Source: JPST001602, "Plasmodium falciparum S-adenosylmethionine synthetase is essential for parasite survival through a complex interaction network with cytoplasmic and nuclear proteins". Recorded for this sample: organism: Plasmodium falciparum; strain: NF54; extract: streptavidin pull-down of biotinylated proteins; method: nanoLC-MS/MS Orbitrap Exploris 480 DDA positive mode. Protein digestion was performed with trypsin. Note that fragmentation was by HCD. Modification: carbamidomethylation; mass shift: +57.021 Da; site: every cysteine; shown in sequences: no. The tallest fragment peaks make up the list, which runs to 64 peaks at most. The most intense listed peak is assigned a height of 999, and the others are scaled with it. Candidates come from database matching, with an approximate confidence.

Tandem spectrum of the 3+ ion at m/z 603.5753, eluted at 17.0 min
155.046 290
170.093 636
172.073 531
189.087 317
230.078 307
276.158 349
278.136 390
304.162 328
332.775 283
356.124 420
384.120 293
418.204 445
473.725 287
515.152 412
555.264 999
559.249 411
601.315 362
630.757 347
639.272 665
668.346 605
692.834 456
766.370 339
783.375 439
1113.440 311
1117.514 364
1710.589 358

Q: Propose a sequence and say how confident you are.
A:
* GNDNMCGNYDIHNER 99%

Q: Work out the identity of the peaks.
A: 555.26 -> y4; 639.27 -> y10²⁺; 668.35 -> y5; 172.07 -> b2; 418.20 -> y3; 783.38 -> y6; 515.15 -> b5-NH3; 559.25 -> y9²⁺; 278.14 -> y4²⁺; 1117.51 -> y9; 630.76 -> y10-NH3²⁺; 304.16 -> y2; 230.08 -> int(ND); 384.12 -> b4-NH3; 155.05 -> b2-NH3; 473.73 -> y7²⁺

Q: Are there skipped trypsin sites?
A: No missed sites.

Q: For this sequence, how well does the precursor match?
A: m/z calculated: 603.5740. Resulting error: +2.1 ppm.

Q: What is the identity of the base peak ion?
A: That peak, m/z 555.264, is y4: the last 4 residues (HNER), charge 1+.